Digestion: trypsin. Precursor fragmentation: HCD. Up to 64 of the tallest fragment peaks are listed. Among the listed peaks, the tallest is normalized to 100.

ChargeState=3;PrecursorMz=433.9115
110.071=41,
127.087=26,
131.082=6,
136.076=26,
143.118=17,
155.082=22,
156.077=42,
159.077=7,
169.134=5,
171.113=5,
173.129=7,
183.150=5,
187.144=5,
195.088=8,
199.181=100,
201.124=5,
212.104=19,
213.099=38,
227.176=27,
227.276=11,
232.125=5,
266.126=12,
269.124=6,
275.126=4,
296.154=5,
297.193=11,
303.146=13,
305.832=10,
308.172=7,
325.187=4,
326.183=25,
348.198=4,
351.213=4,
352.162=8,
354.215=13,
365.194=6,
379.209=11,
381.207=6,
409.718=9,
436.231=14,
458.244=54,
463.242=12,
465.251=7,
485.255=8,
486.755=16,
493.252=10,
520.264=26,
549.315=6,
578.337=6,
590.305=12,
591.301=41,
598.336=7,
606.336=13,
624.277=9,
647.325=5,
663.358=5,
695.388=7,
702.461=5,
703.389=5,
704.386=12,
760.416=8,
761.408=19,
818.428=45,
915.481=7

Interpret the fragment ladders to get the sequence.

Taking the precursor at m/z 433.9115 with its charge of 3+, we get a neutral mass of 1298.713 Da.

From the C-terminus, the y series, with water plus one proton (19.018) as its origin:
y1 156.077: +137.059 = H
y2 213.099: +57.022 = G
y3 326.183: +113.084 = L/I
y4 463.242: +137.059 = H
y5 520.264: +57.022 = G
y6 591.301: +71.037 = A
y7 704.386: +113.085 = L/I
y8 761.408: +57.022 = G
y9 818.428: +57.020 = G
y10 915.481: +97.053 = P
Remainder from the last y ion to MH+: 384.24 = a gap of unknown composition

So far the sequence reads [384.24 Da]PGGLAGHLGH, with masses in place of the unread parts. Mass does not tell L from I, so L stands for either.

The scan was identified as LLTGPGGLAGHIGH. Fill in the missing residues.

384.24: LLTG, 384.237 by calculation
Peptide mass: 1298.710 Da (calculated).

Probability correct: 0.99
Peaks accounted for: 110.071 [imm. H], 127.087 [int. GP-CO], 131.082 [int. TG-CO], 143.118 [int. GL-CO], 155.082 [int. GP], 156.077 [y1], 159.077 [int. TG], 171.113 [int. GL], 195.088 [y2-H2O], 199.181 [a2], 212.104 [int. GPG], 213.099 [y2], 227.176 [b2], 232.125 [y4++], 266.126 [int. AGH], 269.124 [int. GPGG], 296.154 [y6++], 308.172 [y3-H2O], 325.187 [int. PGGL], 326.183 [y3], 365.194 [int. GHIG], 379.209 [int. LAGH], 381.207 [y8++], 409.718 [y9++], 458.244 [y10++], 463.242 [y4], 486.755 [y11++], 520.264 [y5], 591.301 [y6], 704.386 [y7], 761.408 [y8], 818.428 [y9], 915.481 [y10]